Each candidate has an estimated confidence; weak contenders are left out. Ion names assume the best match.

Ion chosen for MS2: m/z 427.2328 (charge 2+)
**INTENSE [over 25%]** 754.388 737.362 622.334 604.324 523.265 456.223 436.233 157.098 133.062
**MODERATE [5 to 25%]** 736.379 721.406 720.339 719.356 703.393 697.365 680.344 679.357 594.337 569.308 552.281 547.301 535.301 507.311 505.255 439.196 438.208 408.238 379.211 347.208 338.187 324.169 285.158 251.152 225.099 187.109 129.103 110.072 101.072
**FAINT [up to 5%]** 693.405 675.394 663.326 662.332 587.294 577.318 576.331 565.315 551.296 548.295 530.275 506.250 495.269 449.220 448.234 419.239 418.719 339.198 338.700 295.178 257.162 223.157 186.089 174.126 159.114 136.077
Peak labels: 101.07 immonium Q; 110.07 immonium H; 129.10 a2; 133.06 y1; 157.10 b2; 159.11 internal SV-CO; 186.09 internal GQ; 187.11 internal SV; 223.16 internal LH-CO; 225.10 internal HS; 251.15 internal LH; 257.16 a3; 285.16 b3; 324.17 internal HSV; 338.19 internal LHS; 379.21 internal QLH; 418.72 p-NH3(2+); 436.23 internal GQLH; 438.21 y4-H2O; 439.20 y4-NH3; 456.22 y4; 535.30 b5; 551.30 y5-H2O; 552.28 y5-NH3; 569.31 y5; 594.34 a6; 604.32 b6-H2O; 622.33 b6; 679.36 y6-H2O; 680.34 y6-NH3; 693.41 a7; 697.37 y6; 703.39 b7-H2O; 721.41 b7; 736.38 y7-H2O; 737.36 y7-NH3; 754.39 y7
ID: VGQLHSVN (prob. 99%)
PTMs: none
Chemical formula: C36H60N12O12
Precursor mass error: +6.6 ppm
Matched intensity: 82%
Termini: one end was not made by the enzyme

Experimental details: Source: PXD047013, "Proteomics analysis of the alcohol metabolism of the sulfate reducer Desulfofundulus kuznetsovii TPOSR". The specimen is from Desulfofundulus sp. TPOSR. Sample conditions: strain: TPOSR (DSM 110707); genome: GCF_011393055.1; material: cells; treatment: methanol (20 mM) as electron donor; time: mid-exponential phase. Cleaved with trypsin. Instrument = Orbitrap Exploris 480; fragmentation = HCD.